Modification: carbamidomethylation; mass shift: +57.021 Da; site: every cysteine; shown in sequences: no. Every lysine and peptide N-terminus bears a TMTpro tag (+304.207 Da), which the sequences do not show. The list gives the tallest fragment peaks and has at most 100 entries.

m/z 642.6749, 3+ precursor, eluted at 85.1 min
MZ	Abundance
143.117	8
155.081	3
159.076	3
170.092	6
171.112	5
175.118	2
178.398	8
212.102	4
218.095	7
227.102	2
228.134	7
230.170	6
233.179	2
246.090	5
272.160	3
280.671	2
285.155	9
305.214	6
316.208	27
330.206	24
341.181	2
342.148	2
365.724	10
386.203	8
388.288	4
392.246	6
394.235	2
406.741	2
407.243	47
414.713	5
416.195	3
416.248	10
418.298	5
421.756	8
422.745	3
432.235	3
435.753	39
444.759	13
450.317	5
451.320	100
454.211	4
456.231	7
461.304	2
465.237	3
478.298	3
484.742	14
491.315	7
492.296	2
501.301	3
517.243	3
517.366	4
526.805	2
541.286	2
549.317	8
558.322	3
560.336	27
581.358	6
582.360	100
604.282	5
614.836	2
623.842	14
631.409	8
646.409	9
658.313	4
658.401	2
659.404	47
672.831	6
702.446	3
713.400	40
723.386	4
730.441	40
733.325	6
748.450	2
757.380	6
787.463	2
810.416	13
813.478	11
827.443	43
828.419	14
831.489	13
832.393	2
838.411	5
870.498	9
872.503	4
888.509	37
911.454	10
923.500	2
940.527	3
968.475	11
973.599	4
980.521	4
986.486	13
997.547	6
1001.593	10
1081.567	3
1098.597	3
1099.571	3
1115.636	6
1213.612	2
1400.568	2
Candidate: SVS[Phospho]VATGLNMMK, probability 0.98
Molecular formula: C67[13C]14H143N16[15N]4O26PS2; Error: +0.8 ppm; Intensity explained: 60%; Bond coverage: 11 of 11; From protein: BAR/IMD domain-containing adapter protein 2-like 1 (BAIAP2L1, Q9UHR4); Residues: 329-340; Species: Homo sapiens
Peak annotations:
143.117  int. VA-CO
159.076  int. TG
171.112  int. VA
218.095  int. NM-CO
228.134  int. LN
246.090  int. NM
272.160  int. VAT
285.155  int. GLN
305.214  tag ion
386.203  int. TGLN
392.246  b1
416.195  int. GLNM
451.320  y1
491.315  b2
541.286  y7-NH3^2
560.336  b3-H3PO4
582.360  y2
658.313  b3
659.404  b4-H3PO4
713.400  y3
730.441  b5-H3PO4
757.380  b4
827.443  y4
828.419  b5
831.489  b6-H3PO4
888.509  b7-H3PO4
911.454  b6-H2O
923.500  y5-NH3
940.527  y5
968.475  b7-H2O
980.521  y6-NH3
986.486  b7
997.547  y6
1001.593  b8-H3PO4
1081.567  b8-H2O
1098.597  y7
1099.571  b8
1115.636  b9-H3PO4
1213.612  b9

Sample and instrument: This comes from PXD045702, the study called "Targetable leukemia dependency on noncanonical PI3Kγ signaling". organism=Homo sapiens. Sample conditions: extract: phosphopeptide enrichment (Fe-NTA). The peptides result from digestion with trypsin. Spectra from Orbitrap Fusion Lumos, fragmentation method HCD.